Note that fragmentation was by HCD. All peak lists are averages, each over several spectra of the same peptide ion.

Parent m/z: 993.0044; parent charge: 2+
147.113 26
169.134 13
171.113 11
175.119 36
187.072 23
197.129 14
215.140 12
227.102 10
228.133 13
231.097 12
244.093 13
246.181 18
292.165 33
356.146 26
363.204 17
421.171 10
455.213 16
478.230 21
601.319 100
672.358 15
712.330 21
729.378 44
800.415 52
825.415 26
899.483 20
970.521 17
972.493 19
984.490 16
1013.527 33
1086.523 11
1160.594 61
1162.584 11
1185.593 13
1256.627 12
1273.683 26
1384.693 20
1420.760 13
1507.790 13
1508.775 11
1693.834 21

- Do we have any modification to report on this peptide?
  No modifications to list.

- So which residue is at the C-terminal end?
  K (lysine).

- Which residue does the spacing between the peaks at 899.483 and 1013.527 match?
  With a residue mass of 114.043, asparagine (N) matches the gap of 114.044.

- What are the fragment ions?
  147.113: y1; 246.181: y2; 601.319: y5; 672.358: y6; 729.378: y7; 800.415: y8; 899.483: y9; 1013.527: y10; 1160.594: y11; 1273.683: y12; 1420.760: y13; 1507.790: y14; 1693.834: y16; 292.165: b2; 363.204: b3; 478.230: b4; 712.330: b6; 825.415: b7; 1086.523: b9; 1185.593: b10; 1256.627: b11; 1384.693: b13; 984.490: precursor-NH3++; 171.113: int VA; 187.072: int AD; 227.102: int PE; 228.133: int VAG; 356.146: int PEE; 421.171: int ADSF; 455.213: int PEEV; 1508.775: y14 isotope

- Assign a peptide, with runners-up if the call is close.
  #1 YKADSFIFNVAGAPEEVK (confidence 99%)

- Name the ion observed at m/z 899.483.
  The m/z 899.483 peak is y9, meaning the last 9 residues (VAGAPEEVK), charge 1+.

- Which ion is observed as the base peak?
  The ion y5 accounts for m/z 601.319: the last 5 residues (PEEVK), charge 1+.

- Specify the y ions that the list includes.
  y1, y2, y5, y6, y7, y8, y9, y10, y11, y12, y13, y14 and y16.